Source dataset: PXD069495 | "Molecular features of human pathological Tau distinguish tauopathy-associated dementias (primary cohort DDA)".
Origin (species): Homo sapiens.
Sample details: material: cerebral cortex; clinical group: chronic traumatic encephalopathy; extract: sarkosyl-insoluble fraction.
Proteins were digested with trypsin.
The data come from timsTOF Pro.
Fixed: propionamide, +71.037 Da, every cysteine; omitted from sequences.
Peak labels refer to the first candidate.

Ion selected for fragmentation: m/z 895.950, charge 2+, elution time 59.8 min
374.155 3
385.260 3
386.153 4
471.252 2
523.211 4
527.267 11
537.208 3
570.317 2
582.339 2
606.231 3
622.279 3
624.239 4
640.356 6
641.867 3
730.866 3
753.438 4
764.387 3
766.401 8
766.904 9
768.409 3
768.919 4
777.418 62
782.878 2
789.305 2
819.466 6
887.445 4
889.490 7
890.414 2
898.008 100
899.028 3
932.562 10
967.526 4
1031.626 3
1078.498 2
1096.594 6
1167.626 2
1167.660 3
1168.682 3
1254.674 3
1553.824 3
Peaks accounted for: y4 (527.267) | y5 (640.356) | y6 (753.438) | y8 (967.526) | y10 (1167.660) | y11 (1254.674) | y13(2+) (766.401) | b3 (374.155) | b4 (537.208) | b5 (624.239) | b5-18 (606.231) | prec-17(2+) (887.445) | y13(2+) M+1 (766.904)
ID: MQNYSSIDVLLHQSR
Estimated confidence: 0.99
Mods: none | Molecular formula: C76H123N23O25S | Monoisotopic mass: 1789.8781 Da | Bond coverage: 8 of 14 | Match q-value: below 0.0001 | Measured neutral mass: 1789.885 Da